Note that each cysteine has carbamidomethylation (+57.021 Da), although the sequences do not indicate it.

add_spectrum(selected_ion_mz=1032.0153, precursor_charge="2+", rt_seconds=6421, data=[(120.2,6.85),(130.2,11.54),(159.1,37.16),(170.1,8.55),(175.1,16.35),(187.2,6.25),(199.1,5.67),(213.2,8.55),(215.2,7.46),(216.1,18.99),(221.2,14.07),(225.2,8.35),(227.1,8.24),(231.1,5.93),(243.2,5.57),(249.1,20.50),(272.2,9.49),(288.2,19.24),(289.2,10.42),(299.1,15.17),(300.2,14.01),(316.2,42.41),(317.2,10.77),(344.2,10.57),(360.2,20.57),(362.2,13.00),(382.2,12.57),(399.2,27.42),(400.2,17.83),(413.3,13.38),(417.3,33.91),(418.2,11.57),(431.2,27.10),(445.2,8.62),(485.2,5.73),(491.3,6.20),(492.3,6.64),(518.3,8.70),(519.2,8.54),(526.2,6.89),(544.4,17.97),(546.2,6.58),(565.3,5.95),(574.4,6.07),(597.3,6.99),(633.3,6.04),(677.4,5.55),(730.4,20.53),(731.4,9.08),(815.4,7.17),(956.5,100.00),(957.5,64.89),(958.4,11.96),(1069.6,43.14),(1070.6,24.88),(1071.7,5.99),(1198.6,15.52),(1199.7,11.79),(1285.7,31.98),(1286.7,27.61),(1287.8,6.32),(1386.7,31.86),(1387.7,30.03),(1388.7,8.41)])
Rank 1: WETFLTSELPEWLAANR
Probability correct: 0.99
Formula: C96H139N23O28
Calculated monoisotopic mass: 2062.0160 Da
Precursor mass error: +0.0 ppm
Cleavages seen: 13 of 16
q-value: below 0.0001
Protein match: Diacylglycerol acyltransferase/mycolyltransferase Ag85B (fbpB, A0QU51)
Taxon: Mycolicibacterium smegmatis
Residues whose order the peaks leave open: W1-E2, F4-L5, P10-E11
Peak identities: 120.2 is imm(F), 175.1 is y1, 272.2 is y2-NH3, 288.2 is a2, 289.2 is y2, 299.1 is b2-NH3, 316.2 is b2, 360.2 is y3, 399.2 is b3-H2O, 413.3 is y4-H2O, 417.3 is b3, 418.2 is b3 13C, 431.2 is y4, 544.4 is y5, 546.2 is b4-H2O, 677.4 is b5, 730.4 is y6, 731.4 is y6 13C, 956.5 is y8, 957.5 is y8 13C, 1069.6 is y9, 1070.6 is y9 13C, 1198.6 is y10, 1199.7 is y10 13C, 1285.7 is y11, 1286.7 is y11 13C, 1386.7 is y12, 1387.7 is y12 13C

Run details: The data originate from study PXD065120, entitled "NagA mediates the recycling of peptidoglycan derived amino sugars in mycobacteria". In terms of species, the sample is from Mycolicibacterium smegmatis. Experimental condition: material: whole cells; medium: Middlebrook 7H9; time: mid-exponential phase (OD600 0.8); genotype: wild type. The protein sample was treated with trypsin for digestion. Acquired on Orbitrap Fusion. Fragments were measured at unit resolution, so match them within 0.5 m/z.